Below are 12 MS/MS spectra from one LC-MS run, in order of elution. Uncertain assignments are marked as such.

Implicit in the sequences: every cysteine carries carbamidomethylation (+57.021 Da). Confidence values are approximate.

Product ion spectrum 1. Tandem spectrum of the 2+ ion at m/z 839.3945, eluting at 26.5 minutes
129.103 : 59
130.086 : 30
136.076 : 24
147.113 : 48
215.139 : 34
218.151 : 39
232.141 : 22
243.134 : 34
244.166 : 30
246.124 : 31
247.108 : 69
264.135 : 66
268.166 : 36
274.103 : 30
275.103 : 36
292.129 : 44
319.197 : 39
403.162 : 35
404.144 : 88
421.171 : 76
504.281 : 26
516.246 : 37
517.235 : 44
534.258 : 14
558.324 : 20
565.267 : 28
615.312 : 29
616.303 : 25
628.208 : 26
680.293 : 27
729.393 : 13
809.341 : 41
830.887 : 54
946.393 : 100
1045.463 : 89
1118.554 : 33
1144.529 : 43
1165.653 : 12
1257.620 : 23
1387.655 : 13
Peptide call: QYELVVHEDMDTAK
Conf.: confident, 99%
Also possible: -
Modifications: none | Formula: C72H112N18O26S | Calculated mass: 1676.7716 Da | Precursor mass error: +1.7 ppm | Order taken from the database: Q1-Y2, M10-D11
Assigned peaks: 129.103 is y1-H2O, 130.086 is y1-NH3, 136.076 is Imm-Y, 147.113 is y1, 215.139 is int(EL-CO), 218.151 is y2, 243.134 is int(EL), 264.135 is a2, 275.103 is b2-NH3, 292.129 is b2, 319.197 is y3, 403.162 is b3-H2O, 404.144 is b3-NH3, 421.171 is b3, 516.246 is b4-H2O, 517.235 is b4-NH3, 534.258 is b4, 565.267 is y5, 615.312 is b5-H2O, 616.303 is b5-NH3, 680.293 is y6, 809.341 is y7, 830.887 is p-NH3++, 946.393 is y8, 1045.463 is y9, 1144.529 is y10, 1257.620 is y11

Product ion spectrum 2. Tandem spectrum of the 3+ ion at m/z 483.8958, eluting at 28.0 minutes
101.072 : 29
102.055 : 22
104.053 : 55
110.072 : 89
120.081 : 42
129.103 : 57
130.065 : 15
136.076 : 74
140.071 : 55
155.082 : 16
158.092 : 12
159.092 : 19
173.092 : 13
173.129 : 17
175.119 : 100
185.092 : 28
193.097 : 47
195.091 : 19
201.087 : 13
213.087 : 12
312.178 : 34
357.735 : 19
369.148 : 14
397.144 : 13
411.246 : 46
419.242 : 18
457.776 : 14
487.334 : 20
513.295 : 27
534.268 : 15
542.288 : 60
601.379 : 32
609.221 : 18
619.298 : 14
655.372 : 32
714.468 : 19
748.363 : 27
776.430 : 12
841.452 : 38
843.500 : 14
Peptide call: [Gln->pyro-Glu]-QTSDGHWLMVHR
Conf.: confident, 99%
Also possible: -
Modifications: cyclisation to pyroglutamate on the N-terminus | Formula: C63H92N20O18S | Calculated mass: 1448.6619 Da | Precursor mass error: +2.5 ppm | Order taken from the database: Q1-T2, S3-H6
Assigned peaks: 101.072 is Imm-Q, 104.053 is Imm-M, 110.072 is Imm-H, 158.092 is y1-NH3, 159.092 is Imm-W, 175.119 is y1, 185.092 is a2, 213.087 is b2, 312.178 is y2, 397.144 is int(SDGH), 411.246 is y3, 542.288 is y4, 619.298 is y10++, 655.372 is y5, 841.452 is y6

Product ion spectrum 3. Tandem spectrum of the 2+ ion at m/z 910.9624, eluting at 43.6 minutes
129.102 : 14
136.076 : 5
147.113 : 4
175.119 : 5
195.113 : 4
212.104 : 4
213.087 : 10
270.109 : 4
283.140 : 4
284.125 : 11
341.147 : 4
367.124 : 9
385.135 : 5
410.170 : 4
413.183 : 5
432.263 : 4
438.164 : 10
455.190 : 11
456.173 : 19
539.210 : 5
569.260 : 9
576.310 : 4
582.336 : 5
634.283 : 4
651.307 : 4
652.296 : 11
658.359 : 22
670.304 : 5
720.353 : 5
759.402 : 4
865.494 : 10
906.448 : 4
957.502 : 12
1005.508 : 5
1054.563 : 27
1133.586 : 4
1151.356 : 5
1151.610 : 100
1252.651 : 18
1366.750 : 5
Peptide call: DGPNALTPPPTTPEWVK via the M+1 peak
Conf.: fairly confident, 90%
Also possible: -
Modifications: none | Formula: C83H126N20O26 | Calculated mass: 1818.9152 Da | Order taken from the database: D1-P3, N4-A5, P10-T11, P13-E14, W15-V16
Assigned peaks: 129.102 is y1-H2O, 147.113 is y1, 195.113 is int(PP), 212.104 is int(PN), 270.109 is b3, 283.140 is int(PNA), 367.124 is b4-NH3, 413.183 is int(PEW), 432.263 is y3, 438.164 is b5-NH3, 455.190 is b5, 576.310 is y10++, 651.307 is b7-H2O, 652.296 is b7-NH3, 658.359 is y5, 759.402 is y6, 957.502 is y8, 1054.563 is y9, 1133.586 is y10-H2O, 1151.610 is y10, 1252.651 is y11

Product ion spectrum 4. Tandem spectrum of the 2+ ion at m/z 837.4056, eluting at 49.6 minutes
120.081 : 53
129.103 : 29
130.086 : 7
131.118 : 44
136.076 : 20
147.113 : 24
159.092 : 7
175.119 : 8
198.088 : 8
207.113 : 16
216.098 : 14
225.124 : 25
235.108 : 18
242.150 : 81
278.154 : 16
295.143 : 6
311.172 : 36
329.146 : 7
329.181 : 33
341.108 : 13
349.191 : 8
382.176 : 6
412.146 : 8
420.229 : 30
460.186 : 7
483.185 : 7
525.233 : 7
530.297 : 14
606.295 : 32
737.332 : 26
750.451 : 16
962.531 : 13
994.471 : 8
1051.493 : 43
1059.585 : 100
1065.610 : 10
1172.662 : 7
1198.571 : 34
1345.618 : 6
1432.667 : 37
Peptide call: LQSFFGGTVMGEAAMK
Conf.: confident, 99%
Also possible: -
Modifications: none | Formula: C74H116N18O22S2 | Calculated mass: 1672.7953 Da | Precursor mass error: +0.8 ppm | Order taken from the database: L1-Q2, G7-V9, G11-E12
Assigned peaks: 120.081 is Imm-F, 129.103 is y1-H2O, 130.086 is y1-NH3, 147.113 is y1, 198.088 is int(QS-H2O), 207.113 is int(SF-CO), 216.098 is int(QS), 225.124 is b2-NH3, 235.108 is int(SF), 242.150 is b2, 278.154 is y2, 295.143 is int(FF), 311.172 is b3-H2O, 329.146 is int(GEAA), 329.181 is b3, 349.191 is y3, 382.176 is int(SFF), 420.229 is y4, 606.295 is y6, 737.332 is y7, 994.471 is y10, 1051.493 is y11, 1198.571 is y12, 1345.618 is y13, 1432.667 is y14

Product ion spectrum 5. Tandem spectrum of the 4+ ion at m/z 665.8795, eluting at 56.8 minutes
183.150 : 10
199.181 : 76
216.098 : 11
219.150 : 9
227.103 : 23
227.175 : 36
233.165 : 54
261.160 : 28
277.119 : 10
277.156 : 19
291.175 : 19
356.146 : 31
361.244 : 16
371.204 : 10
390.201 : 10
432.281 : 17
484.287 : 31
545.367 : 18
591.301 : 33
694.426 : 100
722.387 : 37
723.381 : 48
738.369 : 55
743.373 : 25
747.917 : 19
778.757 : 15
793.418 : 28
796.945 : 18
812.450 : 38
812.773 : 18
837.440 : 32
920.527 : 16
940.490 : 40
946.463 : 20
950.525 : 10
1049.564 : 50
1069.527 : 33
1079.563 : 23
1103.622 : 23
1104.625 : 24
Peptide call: ILTGGADKNVVVFDKSTEQILATLK
Conf.: fairly confident, 90%
Also possible: -
Modifications: none | Formula: C119H202N30O38 | Calculated mass: 2659.4796 Da | Precursor mass error: +3.5 ppm | Order taken from the database: T3-V11, V12-K15, S16-I20, T23-K25
Assigned peaks: 199.181 is a2, 216.098 is int(TGG), 227.175 is b2, 361.244 is y3, 432.281 is y4, 545.367 is y5, 796.945 is y14++, 1049.564 is b20-H2O++, 1103.622 is y10, 1104.625 is y10 M+1

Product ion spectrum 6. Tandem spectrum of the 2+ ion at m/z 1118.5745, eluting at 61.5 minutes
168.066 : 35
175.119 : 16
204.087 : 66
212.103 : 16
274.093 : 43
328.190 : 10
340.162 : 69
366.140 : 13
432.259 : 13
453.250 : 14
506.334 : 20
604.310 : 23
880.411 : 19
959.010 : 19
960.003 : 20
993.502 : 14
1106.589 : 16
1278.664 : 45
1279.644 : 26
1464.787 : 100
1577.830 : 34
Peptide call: GFDPNQISVATLLFEGDREK
Conf.: fairly confident, 90%
Also possible: -
Modifications: none | Formula: C99H154N26O33 | Calculated mass: 2235.1172 Da | Precursor mass error: +7.7 ppm | Order taken from the database: G1-D3, P4-Q6, S8-V9, A10-T11, F14-E15, G16-D17, R18-K20
Assigned peaks: 212.103 is int(PN), 340.162 is int(PNQ), 432.259 is y3, 604.310 is y5, 880.411 is y7, 959.010 is y17++, 993.502 is y8, 1106.589 is y9, 1278.664 is y11, 1464.787 is y13, 1577.830 is y14

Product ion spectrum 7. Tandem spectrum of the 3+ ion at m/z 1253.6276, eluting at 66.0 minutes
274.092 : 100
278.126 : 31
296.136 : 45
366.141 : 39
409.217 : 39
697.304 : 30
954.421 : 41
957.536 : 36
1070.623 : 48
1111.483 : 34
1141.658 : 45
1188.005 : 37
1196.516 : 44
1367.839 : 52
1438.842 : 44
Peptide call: SAHLCQPEGIHICDGTEAENTAILALLEEQGLIR
Conf.: tentative, 60%
Also possible: other, tentative, 40%
Assigned peaks: 278.126 is b3-H2O, 296.136 is b3, 409.217 is b4, 697.304 is b6, 957.536 is y8, 1070.623 is y9, 1141.658 is y10, 1188.005 is b22-NH3++, 1196.516 is b22++, 1367.839 is y12, 1438.842 is y13

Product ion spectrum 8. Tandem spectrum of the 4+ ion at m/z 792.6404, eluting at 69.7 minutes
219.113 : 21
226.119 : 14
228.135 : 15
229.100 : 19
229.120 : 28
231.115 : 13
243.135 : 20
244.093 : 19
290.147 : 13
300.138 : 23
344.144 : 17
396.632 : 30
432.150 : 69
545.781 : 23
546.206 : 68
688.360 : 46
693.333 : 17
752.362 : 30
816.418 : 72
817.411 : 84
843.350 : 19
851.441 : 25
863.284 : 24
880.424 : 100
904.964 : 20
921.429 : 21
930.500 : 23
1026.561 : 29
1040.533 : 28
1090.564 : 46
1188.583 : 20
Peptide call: AFADALEVIPM[Oxidation]ALSENSGMNPIQTM[Oxidation]TEVR
Conf.: tentative, 50%
Also possible: AFADALEVIPMALSENSGM[Oxidation]NPIQTM[Oxidation]TEVR, tentative, 40%
Localization is not certain.
Assigned peaks under the best match: 219.113 is b2, 290.147 is b3, 545.781 is y9++, 688.360 is y6-CH4SO, 752.362 is y6, 816.418 is y7-CH4SO, 817.411 is b8, 880.424 is y7, 930.500 is b9, 1026.561 is y9-CH4SO, 1090.564 is y9

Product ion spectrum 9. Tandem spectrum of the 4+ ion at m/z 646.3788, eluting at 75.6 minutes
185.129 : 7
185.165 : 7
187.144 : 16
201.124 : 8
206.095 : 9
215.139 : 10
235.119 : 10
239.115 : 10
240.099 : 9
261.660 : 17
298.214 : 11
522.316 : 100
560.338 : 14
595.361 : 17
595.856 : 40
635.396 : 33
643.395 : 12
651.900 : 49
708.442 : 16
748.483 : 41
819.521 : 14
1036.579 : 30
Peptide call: HTGIKIVQQIAILMGCAILPHLR
Conf.: fairly confident, 90%
Also possible: -
Modifications: only the fixed ones | Formula: C116H200N34O28S2 | Calculated mass: 2581.4713 Da | Precursor mass error: +5.7 ppm | Order taken from the database: H1-T2, G3-A11, G15-C16, P20-R23
Assigned peaks: 185.129 is int(IA), 235.119 is int(PH), 239.115 is b2, 261.660 is y4++, 298.214 is int(IAI), 522.316 is y4, 595.361 is b11++, 635.396 is y5, 643.395 is b12-NH3++, 651.900 is b12++, 708.442 is b13++, 748.483 is y6, 819.521 is y7, 1036.579 is y9

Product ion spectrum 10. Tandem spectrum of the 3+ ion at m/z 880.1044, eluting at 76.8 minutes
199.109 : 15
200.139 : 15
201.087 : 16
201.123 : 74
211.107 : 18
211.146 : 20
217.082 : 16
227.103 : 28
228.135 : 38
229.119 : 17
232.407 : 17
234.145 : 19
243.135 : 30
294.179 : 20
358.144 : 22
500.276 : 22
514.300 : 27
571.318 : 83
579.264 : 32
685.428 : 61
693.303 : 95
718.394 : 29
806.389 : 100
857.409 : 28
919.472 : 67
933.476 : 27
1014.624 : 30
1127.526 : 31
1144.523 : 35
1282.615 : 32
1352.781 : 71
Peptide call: VTGEPEMIGTEVISEFLINSEESK
Conf.: fairly confident, 90%
Also possible: -
Modifications: none | Formula: C114H184N26O43S | Calculated mass: 2637.2731 Da | Precursor mass error: +6.9 ppm | Order taken from the database: V1-T2, G3-I8, G9-E11, V12-I13, S14-F16, S20-E22, S23-K24
Assigned peaks: 199.109 is int(EP-CO), 200.139 is int(IN-CO), 201.123 is b2, 211.107 is int(EV-H2O), 217.082 is int(SE), 227.103 is int(EP), 228.135 is int(IN), 229.119 is int(EV), 234.145 is y2, 358.144 is int(PEM), 579.264 is y5, 693.303 is y6, 806.389 is y7, 857.409 is b8, 919.472 is y8, 1144.523 is b11, 1282.615 is y11

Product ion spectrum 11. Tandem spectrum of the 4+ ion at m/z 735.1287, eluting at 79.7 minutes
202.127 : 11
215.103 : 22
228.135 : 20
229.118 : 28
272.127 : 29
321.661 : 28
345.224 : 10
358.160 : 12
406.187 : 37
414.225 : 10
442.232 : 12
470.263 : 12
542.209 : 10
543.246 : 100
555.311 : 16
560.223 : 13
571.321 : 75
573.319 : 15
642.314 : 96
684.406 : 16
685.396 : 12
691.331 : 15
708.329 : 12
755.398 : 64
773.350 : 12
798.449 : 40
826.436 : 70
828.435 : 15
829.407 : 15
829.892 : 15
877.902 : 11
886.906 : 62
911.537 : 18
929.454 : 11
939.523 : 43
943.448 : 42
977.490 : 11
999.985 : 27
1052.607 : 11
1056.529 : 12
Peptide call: DIEDSIKGELSGHFEDLLLAIVHCAR
Conf.: fairly confident, 90%
Also possible: -
Modifications: only the fixed ones | Formula: C128H205N35O42S | Calculated mass: 2936.4702 Da | Precursor mass error: +5.3 ppm | Order taken from the database: D1-I2, D4-S5, I6-H13, F14-D16, C24-R26
Assigned peaks: 229.118 is b2, 272.127 is y4++, 321.661 is y5++, 358.160 is b3, 406.187 is y3, 470.263 is y8++, 542.209 is b5-H2O, 543.246 is y4, 560.223 is b5, 642.314 is y5, 691.331 is b13++, 755.398 is y6, 826.436 is y7, 877.902 is b16-H2O++, 886.906 is b16++, 939.523 is y8, 943.448 is b17++, 999.985 is b18++, 1052.607 is y9, 1056.529 is b19++

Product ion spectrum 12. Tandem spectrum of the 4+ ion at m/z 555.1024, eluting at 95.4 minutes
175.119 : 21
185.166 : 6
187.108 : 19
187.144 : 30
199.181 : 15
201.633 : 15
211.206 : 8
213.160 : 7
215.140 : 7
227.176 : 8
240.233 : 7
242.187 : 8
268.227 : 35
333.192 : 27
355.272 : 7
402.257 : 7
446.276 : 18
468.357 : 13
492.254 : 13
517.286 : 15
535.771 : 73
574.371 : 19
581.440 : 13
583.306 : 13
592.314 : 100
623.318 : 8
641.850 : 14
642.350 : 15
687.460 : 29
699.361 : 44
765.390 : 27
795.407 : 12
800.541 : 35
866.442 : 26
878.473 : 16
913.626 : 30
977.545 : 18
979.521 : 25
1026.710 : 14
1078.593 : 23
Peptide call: LTGDLSHLAAIVILLLKIWK
Conf.: fairly confident, 90%
Also possible: -
Modifications: none | Formula: C107H181N25O25 | Calculated mass: 2216.3660 Da | Precursor mass error: +6.5 ppm | Order taken from the database: L1-T2, G3-A10, I11-V12, W19-K20
Assigned peaks: 187.144 is a2, 215.140 is b2, 333.192 is y2, 355.272 is int(LLK), 446.276 is y3, 468.357 is int(LLLK), 574.371 is y4, 687.460 is y5, 800.541 is y6, 913.626 is y7, 979.521 is b10, 1026.710 is y8

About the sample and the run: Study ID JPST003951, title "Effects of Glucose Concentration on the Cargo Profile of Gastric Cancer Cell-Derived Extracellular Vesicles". The sample originates from Mus musculus. Sample details: strain: GAN-KP gastric cancer cells; material: extracellular vesicles from conditioned medium. Proteolysis: trypsin. Data were collected on Q Exactive.